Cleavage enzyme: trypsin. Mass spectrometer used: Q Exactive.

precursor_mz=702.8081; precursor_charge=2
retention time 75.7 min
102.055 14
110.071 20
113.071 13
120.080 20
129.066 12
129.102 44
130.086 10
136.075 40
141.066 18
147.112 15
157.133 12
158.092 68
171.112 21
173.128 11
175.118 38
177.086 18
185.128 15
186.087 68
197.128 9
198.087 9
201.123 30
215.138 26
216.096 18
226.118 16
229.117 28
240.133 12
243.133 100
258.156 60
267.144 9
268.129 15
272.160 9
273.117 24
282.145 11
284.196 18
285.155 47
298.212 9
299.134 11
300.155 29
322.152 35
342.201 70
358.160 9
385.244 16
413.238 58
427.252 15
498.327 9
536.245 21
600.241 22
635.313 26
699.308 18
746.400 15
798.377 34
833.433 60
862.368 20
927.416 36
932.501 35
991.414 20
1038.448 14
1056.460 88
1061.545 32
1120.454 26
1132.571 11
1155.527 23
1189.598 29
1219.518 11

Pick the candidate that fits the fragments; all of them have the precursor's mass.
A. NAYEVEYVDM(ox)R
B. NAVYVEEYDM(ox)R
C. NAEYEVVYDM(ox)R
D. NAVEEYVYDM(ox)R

D = NAVEEYVYDM(ox)R. Matches among the b and y ions: 8 for A, 7 for B, 8 for C and 10 for D.

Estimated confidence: very high
Fragment matches: 1056.46 -> y8-CH4SO | 186.09 -> b2 | 158.09 -> a2 | 258.16 -> y2-CH4SO | 285.16 -> b3 | 136.08 -> Y immonium | 175.12 -> y1 | 927.42 -> y7-CH4SO | 322.15 -> y2 | 798.38 -> y6-CH4SO | 300.16 -> int(AVE) | 635.31 -> y5-CH4SO | 1120.45 -> y8 | 1155.53 -> y9-CH4SO | 600.24 -> y4 | 536.25 -> y4-CH4SO | 991.41 -> y7 | 862.37 -> y6 | 699.31 -> y5 | 268.13 -> b3-NH3 | 102.06 -> E immonium | 282.15 -> int(AVE-H2O) | 1219.52 -> y9 | 267.14 -> b3-H2O | 358.16 -> int(VEE)